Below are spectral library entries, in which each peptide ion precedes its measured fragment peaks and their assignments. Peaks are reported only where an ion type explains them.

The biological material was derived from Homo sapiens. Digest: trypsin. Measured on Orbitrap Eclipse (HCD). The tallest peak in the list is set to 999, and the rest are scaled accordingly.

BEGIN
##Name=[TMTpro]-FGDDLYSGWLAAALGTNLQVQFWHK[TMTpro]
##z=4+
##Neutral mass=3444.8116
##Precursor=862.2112
m/z            intensidade    atribuição
136.08         343            Imm-Y
159.09         999            Imm-W
185.13         60             int LA
214.12         59             int AAA
216.11         66             int GW-CO
228.13         67             int NL
244.11         82             int GW
273.12         74             int GTN
305.21         77             whole tag
451.32         346            y1+
452.28         94             b1+
588.38         368            y2+
624.33         90             b3+
739.36         694            b4+
774.46         165            y3+
824.45         63             a5+
831.46         89             y11++
852.44         602            b5+
921.53         98             y4+
987.51         55             a6+
1015.50        311            b6+
1032.56        72             y5-NH3+
1049.58        78             y5+
1102.54        128            b7+
1141.55        134            b8-H2O+
1148.65        74             y6+
1159.56        517            b8+
1317.64        47             a9+
1345.64        54             b9+
END
Match confidence: confident, 99%

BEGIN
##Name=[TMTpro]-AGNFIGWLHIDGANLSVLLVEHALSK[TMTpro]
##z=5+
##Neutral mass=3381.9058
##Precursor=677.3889
m/z            intensidade    atribuição
110.07         916            Imm-H
120.08         728            Imm-F
159.09         560            Imm-W
209.10         210            int HA
227.18         239            int LL
267.11         181            int EH
300.19         247            int LSV
305.21         182            whole tag
338.15         199            int EHA
366.18         226            int HID
376.25         243            b1+
430.27         278            y5++
451.32         777            y1+
538.35         999            y2+
547.32         890            b3+
650.86         358            b9++
651.44         772            y3+
666.39         397            a4+
694.39         890            b4+
722.47         648            y4+
807.47         306            b5+
864.49         490            b6+
885.97         566            b14++
977.52         259            b16-NH3++
978.02         340            b16-NH3++ M+1
1050.57        329            b7+
1051.57        385            b7+ M+1
1163.65        450            b8+
END
Match confidence: confident, 99%

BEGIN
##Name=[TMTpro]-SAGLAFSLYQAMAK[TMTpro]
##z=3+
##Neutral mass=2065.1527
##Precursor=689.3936
m/z            intensidade    atribuição
120.08         375            Imm-F
136.08         344            Imm-Y
200.10         42             int QA
292.13         172            int YQ
305.21         70             whole tag
363.17         41             int YQA
392.25         88             b1+
451.32         441            y1+
463.28         63             b2+
520.30         278            b3+
522.36         452            y2+
605.39         108            a4+
633.39         799            b4+
653.40         338            y3+
676.43         41             a5+
704.43         999            b5+
724.43         256            y4+
823.50         42             a6+
835.47         54             y5-NH3+
851.49         233            b6+
920.52         571            b7-H2O+
938.53         285            b7+
1023.62        42             a8+
1033.60        109            b8-H2O+
1051.61        109            b8+
END
Match confidence: confident, 99%

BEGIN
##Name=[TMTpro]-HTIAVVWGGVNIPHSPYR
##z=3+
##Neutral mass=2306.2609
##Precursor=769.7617
m/z            intensidade    atribuição
159.09         278            Imm-W
175.12         152            y1+
235.12         310            int PH
263.16         138            b2-H2O++
272.16         279            b2++
319.70         159            b3-H2O++
322.15         93             int PHS
328.71         291            b3++
364.22         999            b4++
413.76         284            b5++
418.21         93             y3-NH3+
435.23         137            y3+
442.27         256            b1+
522.27         174            y4+
525.31         114            b2-H2O+
543.32         310            b2+
584.84         90             b8++
656.41         207            b3+
659.33         84             y5+
727.44         438            b4+
739.35         110            y6-NH3+
756.38         674            y6+
826.51         316            b5+
925.58         199            b6+
983.50         150            y8+
1139.59        93             y10+
1140.60        113            y10+ M+1
1196.61        315            y11+
1197.62        364            y11+ M+1
1382.70        204            y12+
1383.70        339            y12+ M+1
END
Match confidence: confident, 99%